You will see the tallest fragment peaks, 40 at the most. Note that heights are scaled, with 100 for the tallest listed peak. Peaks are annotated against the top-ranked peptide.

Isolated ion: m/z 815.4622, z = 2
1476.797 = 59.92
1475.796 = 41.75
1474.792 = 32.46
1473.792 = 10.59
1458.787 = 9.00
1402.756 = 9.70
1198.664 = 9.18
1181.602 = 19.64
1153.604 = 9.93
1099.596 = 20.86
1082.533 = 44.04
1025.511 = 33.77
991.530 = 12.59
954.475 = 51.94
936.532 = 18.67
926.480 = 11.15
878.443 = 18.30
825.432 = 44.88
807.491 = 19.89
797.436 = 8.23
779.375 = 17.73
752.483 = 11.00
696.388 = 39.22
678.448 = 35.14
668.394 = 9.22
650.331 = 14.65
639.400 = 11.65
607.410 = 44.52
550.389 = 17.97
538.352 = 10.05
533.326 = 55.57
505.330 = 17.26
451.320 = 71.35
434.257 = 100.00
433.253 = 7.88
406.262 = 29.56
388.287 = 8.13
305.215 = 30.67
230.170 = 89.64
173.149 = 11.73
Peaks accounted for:
451.320 → y1
538.352 → y2
639.400 → y3
752.483 → y4
406.262 → b1
650.331 → b3
779.375 → b4
878.443 → b5
991.530 → b6
305.215 → intact tag
Rank 1: (tmtpro)-TEDEVLTSK(tmtpro)
Assignment confidence: 99%
PTMs: a TMTpro tag on the N-terminus and a TMTpro tag on K9; Chemical formula: C58[13C]14H122N12[15N]4O25; Calculated mass: 1628.9118 Da; Precursor mass error: -1.2 ppm; Intensity explained: 20%; Protein: Telomerase RNA component interacting RNase (TRIR, Q9BQ61); Location: 138-146; Organism: Homo sapiens; Neutral mass: 1628.910 Da

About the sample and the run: Sample organism: Homo sapiens. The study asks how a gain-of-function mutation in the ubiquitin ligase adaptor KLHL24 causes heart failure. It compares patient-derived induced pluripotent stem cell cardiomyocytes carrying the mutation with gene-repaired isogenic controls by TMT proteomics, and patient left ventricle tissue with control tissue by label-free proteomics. Cardiomyocytes were lysed in SDS, reduced, alkylated, digested with trypsin, labelled with TMTpro, pooled and split into 20 high-pH fractions. FFPE heart tissue was digested label-free. Both were run on nanoLC C18 with Orbitrap Exploris 480 DDA. Protease: trypsin. Measured on Orbitrap Exploris 480 (HCD).